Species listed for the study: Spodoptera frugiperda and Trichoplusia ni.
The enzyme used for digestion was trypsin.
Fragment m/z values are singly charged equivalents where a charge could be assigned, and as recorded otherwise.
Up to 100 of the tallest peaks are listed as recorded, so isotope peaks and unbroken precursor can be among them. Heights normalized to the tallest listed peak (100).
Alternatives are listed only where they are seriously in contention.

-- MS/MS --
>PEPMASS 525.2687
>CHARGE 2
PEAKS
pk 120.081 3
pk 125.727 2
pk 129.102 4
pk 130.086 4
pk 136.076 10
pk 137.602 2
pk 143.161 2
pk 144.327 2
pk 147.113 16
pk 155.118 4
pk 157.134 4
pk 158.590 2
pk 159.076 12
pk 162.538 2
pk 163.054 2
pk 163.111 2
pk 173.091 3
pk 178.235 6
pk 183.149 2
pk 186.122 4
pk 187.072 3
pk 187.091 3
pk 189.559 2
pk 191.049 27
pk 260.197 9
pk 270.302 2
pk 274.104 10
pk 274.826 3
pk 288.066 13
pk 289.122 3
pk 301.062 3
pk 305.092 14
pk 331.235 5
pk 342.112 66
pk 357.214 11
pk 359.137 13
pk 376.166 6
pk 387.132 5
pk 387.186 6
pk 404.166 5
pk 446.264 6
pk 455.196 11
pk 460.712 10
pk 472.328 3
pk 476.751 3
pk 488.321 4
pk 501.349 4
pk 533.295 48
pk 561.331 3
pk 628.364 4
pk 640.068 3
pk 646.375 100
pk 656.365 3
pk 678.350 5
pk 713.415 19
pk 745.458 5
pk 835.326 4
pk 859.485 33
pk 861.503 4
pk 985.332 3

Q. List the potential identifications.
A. (+43.01)-M(+15.99)NVLSDALK
Match probability: 90%

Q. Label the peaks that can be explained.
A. y(6) = 646.375; y(5) = 533.295; y(8) = 859.485; b(1) = 191.049; y(1) = 147.113; b(2) = 305.092; b(2)-NH3 = 288.066; int DA-CO = 159.076; int SDA = 274.104; y(2) = 260.197; int LSDA = 387.186; a(3) = 376.166; y(4) = 446.264; y(3) = 331.235; b(3) = 404.166; b(3)-NH3 = 387.132; y(7) = 745.458; y(1)-H2O = 129.102; y(6)-H2O = 628.364; y(1)-NH3 = 130.086; int DA = 187.072; a(1) = 163.054

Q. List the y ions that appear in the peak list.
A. y1, y2, y3, y4, y5, y6, y7 and y8.

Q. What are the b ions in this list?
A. b1, b2 and b3.